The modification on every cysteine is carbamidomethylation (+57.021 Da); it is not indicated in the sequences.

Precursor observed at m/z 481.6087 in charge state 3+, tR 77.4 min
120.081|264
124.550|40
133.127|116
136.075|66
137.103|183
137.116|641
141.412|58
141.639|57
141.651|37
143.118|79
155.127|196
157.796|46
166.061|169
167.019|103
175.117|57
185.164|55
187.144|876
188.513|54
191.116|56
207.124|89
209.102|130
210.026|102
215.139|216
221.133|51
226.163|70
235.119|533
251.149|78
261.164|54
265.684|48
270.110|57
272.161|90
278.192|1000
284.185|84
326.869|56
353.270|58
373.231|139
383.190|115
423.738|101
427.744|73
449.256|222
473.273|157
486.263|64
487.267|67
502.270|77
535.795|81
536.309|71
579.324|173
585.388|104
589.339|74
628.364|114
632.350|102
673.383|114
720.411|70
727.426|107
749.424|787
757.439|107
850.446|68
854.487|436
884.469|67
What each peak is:
155.127,y1
226.163,y2
373.231,y3
585.388,y5
757.439,y7
854.487,y8
427.744,y8(2+)
673.383,y12(2+)
449.256,y12(3+)
235.119,b2
589.339,b5
486.263,b9(2+)
535.795,b10(2+)
137.116,y1-H2O
207.124,a2
270.110,internal-PGD
383.190,internal-PGDL
120.081,Imm-F
Proposed peptide: PHAFK(+8.01)PGDLVFAK(+8.01) (prob. 0.99)
Theoretical neutral mass: 1441.8053 Da
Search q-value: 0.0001
Protein match: Hepatoma-derived growth factor-related protein 2 (HDGFL2, Q7Z4V5)
Organism: Homo sapiens

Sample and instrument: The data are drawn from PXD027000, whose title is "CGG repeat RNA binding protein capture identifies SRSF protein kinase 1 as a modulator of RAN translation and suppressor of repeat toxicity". Species: Homo sapiens. Recorded for this sample: strain: HEK293T; material: cells; extract: FLAG pull-down of PP7-tagged RNA. Proteins were cut into peptides with trypsin. Fragmentation was carried out by HCD, with Orbitrap Fusion as the instrument.